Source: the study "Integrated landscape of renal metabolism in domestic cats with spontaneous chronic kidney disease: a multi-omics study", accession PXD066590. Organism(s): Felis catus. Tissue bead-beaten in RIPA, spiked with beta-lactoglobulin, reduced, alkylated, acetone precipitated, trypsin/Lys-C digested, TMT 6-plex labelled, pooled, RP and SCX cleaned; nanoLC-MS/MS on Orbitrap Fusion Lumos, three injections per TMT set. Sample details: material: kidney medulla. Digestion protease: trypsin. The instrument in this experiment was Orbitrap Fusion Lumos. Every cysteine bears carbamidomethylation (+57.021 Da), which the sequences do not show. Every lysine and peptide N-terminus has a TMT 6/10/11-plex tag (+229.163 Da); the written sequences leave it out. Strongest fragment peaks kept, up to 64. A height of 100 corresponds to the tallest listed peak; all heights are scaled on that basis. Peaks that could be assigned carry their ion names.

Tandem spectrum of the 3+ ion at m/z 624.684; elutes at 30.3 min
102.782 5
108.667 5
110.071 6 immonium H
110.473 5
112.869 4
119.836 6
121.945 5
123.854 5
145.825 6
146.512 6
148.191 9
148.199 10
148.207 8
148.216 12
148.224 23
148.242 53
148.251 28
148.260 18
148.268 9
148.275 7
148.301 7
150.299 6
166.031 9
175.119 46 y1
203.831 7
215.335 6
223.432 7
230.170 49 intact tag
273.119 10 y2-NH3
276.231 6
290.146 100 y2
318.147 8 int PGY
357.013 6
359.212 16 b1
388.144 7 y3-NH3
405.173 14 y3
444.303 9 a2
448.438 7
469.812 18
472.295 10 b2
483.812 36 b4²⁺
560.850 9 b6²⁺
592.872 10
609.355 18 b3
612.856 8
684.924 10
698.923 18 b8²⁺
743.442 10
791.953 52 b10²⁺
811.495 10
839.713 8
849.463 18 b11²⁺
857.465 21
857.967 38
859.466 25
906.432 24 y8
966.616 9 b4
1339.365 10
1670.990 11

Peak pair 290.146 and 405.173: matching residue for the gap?
gap=115.027; residue=asparagine (N) with deamidation; residue mass=115.027

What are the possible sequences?
#1 EIHKPGYLAN[Deamidated]DR	0.99

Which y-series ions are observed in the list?
y1, y2, y3 and y8.

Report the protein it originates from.
FERM domain-containing protein (RDX, A0ABI7XKC6), residues 140 to 151.

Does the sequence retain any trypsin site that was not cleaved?
It has none.